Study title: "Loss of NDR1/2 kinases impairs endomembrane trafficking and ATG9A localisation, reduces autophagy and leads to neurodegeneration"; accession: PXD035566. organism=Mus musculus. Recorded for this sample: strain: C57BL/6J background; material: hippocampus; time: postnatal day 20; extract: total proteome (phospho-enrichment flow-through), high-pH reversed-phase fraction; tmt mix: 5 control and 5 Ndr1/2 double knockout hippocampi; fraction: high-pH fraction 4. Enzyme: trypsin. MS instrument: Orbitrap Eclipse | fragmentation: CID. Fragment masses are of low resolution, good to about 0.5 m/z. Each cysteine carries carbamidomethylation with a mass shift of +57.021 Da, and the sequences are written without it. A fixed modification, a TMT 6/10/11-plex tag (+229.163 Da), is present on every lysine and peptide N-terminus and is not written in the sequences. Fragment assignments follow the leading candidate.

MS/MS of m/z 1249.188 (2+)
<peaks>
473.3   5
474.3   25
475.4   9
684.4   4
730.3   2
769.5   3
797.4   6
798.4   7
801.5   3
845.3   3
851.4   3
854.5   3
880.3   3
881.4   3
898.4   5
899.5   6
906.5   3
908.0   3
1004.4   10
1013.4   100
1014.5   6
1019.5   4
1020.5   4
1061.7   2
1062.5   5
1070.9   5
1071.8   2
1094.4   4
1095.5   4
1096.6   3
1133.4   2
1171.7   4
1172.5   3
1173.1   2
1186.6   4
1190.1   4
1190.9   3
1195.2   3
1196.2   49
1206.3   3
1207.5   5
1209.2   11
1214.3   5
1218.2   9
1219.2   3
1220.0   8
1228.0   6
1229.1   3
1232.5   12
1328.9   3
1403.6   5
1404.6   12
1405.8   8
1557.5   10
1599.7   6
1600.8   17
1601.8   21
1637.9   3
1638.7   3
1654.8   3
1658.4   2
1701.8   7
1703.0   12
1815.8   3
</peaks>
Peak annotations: 1019.5 = y6, 1403.6 = y10, 1599.7 = y12 +PV, 474.3 = b2 +ED, 684.4 = b4 +PL, 797.4 = b5 +L, 898.4 = b6 +T, 1094.4 = b8 +PV, 880.3 = b6-H2O, 769.5 = a5, 475.4 = b2 iso1
Call: EDPLLTPVPASENPFREK
Confidence: good
Modifications: only the fixed ones
Formula: C107[13C]8H183N25[15N]2O34
Theoretical neutral mass: 2496.3630 Da
Species: Mus musculus
Precursor neutral mass: 2496.361 Da